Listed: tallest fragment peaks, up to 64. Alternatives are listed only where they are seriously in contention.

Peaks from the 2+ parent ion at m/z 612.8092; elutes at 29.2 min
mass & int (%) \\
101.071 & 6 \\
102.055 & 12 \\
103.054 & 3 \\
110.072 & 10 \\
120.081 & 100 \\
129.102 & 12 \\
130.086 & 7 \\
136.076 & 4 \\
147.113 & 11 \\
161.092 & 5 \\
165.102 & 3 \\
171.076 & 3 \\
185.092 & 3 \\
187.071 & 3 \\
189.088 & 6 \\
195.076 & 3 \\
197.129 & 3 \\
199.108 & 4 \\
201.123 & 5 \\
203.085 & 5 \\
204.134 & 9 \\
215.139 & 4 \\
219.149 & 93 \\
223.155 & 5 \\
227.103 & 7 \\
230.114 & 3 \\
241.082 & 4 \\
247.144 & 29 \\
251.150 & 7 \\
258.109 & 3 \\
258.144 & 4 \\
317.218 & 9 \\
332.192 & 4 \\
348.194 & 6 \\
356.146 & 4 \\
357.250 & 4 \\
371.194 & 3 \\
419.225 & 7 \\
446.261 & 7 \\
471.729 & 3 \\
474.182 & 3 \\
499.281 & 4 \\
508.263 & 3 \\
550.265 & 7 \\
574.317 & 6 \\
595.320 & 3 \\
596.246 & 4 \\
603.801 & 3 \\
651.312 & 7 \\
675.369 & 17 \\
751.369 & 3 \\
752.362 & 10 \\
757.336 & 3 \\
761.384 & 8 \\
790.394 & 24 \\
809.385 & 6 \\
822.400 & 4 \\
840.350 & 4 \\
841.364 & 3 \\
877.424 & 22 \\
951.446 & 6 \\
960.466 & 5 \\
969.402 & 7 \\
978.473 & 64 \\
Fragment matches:
147.113: y1 +K
204.134: y2 +G
317.218: y3 +L
446.261: y4 +E
574.317: y5 +Q
675.369: y6 +T
790.394: y7 +N[Deamidated]
877.424: y8 +S
978.473: y9 +T
247.144: b2 +FV
348.194: b3 +T
129.102: y1-18
130.086: y1-17
960.466: y9-18
219.149: a2
603.801: precursor-18^2
161.092: int. TS-28
171.076: int. TS-18
189.088: int. TS
201.123: int. VT
230.114: int. TQ
258.109: int. QE
371.194: int. QEL
474.182: int. N[Deamidated]TQE
101.071: imm Q
102.055: imm E
120.081: imm F
Best candidate: FVTSN[Deamidated]TQELGK (firm)
Modified residues: deamidation on N5
Elemental formula: C53H85N13O20
Calculated mass: 1223.6034 Da
Neutral mass: 1223.604 Da

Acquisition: In terms of species, the sample is from Homo sapiens. Sample conditions: method: Q Exactive, LC-MS/MS. The proteins had been digested by trypsin. Fragmentation = HCD.